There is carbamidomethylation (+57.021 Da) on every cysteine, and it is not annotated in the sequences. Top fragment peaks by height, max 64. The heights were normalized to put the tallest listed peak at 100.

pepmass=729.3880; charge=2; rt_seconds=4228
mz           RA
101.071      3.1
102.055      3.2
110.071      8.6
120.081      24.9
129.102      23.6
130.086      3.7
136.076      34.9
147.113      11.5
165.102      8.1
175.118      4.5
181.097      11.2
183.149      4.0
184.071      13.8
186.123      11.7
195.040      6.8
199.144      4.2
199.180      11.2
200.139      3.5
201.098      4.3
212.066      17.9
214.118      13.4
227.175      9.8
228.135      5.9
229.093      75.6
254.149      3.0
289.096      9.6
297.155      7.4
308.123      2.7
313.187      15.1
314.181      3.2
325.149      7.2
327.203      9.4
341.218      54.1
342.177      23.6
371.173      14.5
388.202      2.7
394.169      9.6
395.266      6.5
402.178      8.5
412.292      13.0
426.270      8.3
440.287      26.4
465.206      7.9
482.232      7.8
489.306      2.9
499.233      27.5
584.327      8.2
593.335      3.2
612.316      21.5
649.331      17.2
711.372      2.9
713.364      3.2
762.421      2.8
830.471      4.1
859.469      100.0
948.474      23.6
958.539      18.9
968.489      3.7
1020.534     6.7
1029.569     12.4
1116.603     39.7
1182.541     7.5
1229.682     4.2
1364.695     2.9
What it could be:
1. NNISAVPICQITK (90%)
Chemical formula: C62H108N18O20S | Theoretical neutral mass: 1456.7708 Da | Source protein: Uncharacterized protein (MEDL_38082, A0A8S3SV63) | Residues: 102-114 | Taxon: Mytilus edulis | Neutral mass: 1456.761 Da | Stretches of unproven order: Q10-T12
Fragment assignments: 859.469 (y7), 229.093 (b2), 1116.603 (y10), 499.233 (internal PICQ), 129.102 (y1-H2O), 342.177 (b3), 612.316 (internal PICQI), 958.539 (y8), 212.066 (b2-NH3), 649.331 (y5), 371.173 (internal PIC), 1029.569 (y9), 147.113 (y1), 289.096 (internal CQ), 402.178 (internal ICQ), 482.232 (b5-H2O), 325.149 (b3-NH3), 228.135 (internal NI), 201.098 (a2), 1229.682 (y11), 130.086 (y1-NH3), 200.139 (internal NI-CO), 314.181 (a3), 713.364 (internal PICQIT), 101.071 (Imm-Q), 489.306 (y4), 762.421 (y6)

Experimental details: In terms of species, the sample is from Mytilus edulis. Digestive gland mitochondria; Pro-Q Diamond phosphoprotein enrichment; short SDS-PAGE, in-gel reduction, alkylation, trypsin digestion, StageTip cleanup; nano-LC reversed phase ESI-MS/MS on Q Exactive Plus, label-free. The sample: material: digestive gland mitochondria; extract: phosphoprotein enrichment; treatment: normoxic control. Proteolysis: trypsin.